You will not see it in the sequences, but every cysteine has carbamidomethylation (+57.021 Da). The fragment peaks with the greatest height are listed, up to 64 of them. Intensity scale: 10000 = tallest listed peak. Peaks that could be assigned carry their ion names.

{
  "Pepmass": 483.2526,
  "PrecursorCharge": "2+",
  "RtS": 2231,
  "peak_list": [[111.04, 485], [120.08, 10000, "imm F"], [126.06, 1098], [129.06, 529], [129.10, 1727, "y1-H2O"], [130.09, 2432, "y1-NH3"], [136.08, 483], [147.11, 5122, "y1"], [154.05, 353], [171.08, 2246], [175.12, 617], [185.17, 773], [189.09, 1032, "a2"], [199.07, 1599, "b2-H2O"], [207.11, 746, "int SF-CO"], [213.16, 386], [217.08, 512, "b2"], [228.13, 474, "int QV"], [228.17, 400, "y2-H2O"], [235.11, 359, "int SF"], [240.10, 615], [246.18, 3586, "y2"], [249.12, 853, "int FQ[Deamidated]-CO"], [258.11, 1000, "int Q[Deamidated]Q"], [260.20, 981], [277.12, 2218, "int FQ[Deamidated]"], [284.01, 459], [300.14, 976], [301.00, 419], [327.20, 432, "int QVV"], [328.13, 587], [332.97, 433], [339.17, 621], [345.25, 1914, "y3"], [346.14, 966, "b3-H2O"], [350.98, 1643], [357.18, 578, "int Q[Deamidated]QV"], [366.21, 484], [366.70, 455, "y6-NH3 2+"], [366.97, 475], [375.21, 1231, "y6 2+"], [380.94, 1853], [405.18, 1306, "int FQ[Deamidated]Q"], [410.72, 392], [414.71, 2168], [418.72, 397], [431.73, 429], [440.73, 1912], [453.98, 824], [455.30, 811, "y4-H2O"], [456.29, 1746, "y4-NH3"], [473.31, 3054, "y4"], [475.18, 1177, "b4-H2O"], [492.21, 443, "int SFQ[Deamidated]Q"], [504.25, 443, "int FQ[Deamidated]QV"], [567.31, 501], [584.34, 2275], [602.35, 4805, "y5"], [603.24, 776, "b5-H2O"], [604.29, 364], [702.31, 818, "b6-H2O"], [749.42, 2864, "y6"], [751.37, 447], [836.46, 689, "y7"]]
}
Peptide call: ESFQ[Deamidated]QVVK
Confidence: near certain, 99%
Chemical formula: C43H68N10O15 | Monoisotopic mass: 964.4866 Da | Precursor error: +4.2 ppm | Intensity explained: 68% | Bond coverage: 7 of 7 | Species: Homo sapiens | Observed mass: 964.491 Da

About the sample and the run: Organism(s): Homo sapiens. The enzyme used for digestion was trypsin. Fragmentation: HCD.